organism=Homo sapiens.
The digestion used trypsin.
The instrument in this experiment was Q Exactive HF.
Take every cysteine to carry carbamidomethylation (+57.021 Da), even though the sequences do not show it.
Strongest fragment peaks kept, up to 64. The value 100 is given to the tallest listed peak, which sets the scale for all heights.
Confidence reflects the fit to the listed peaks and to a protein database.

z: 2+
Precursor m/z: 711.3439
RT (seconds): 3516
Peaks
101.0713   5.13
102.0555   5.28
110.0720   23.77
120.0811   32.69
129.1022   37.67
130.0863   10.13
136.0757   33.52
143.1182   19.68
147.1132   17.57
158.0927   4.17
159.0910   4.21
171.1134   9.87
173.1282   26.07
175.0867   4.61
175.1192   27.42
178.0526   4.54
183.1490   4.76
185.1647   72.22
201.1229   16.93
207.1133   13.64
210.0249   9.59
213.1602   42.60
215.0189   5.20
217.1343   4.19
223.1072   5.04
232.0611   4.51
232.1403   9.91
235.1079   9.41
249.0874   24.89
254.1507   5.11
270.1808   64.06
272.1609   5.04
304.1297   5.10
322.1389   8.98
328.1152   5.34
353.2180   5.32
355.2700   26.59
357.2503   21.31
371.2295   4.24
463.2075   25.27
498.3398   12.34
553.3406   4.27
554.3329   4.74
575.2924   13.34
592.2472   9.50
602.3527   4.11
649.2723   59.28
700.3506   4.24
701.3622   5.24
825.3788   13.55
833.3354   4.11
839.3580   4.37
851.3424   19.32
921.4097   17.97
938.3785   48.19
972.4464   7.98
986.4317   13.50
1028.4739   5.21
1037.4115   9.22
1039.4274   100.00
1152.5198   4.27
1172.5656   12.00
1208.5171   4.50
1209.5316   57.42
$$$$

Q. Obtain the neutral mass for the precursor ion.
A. In daltons, 1420.673, from (m/z − 1.00728) × 2.

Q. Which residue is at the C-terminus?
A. Arginine, symbol R.

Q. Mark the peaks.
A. Imm-E at 102.0555; int GI-CO at 143.1182; y1-NH3 at 158.0927; Imm-W at 159.0910; int GI at 171.1134; y1 at 175.1192; a2 at 185.1647; b2 at 213.1602; int GIT-H2O at 254.1507; b3 at 270.1808; int GIT at 272.1609; int VGIT at 371.2295; y4 at 463.2075; b6-H2O at 553.3406; y5 at 592.2472; y6 at 649.2723; y7-H2O at 833.3354; y7 at 851.3424; y8 at 938.3785; y9 at 1039.4274; y10 at 1152.5198; y11 at 1209.5316

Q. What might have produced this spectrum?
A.
* LVGITSW[Oxidation]GEGCAR	90%

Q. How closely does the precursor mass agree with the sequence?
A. The m/z should be 711.3457 in theory, so the error is -2.6 ppm.

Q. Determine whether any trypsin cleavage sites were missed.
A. The peptide contains none.

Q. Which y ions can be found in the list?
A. y1, y4, y5, y6, y7, y8, y9, y10 and y11.

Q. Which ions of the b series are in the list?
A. b2 and b3.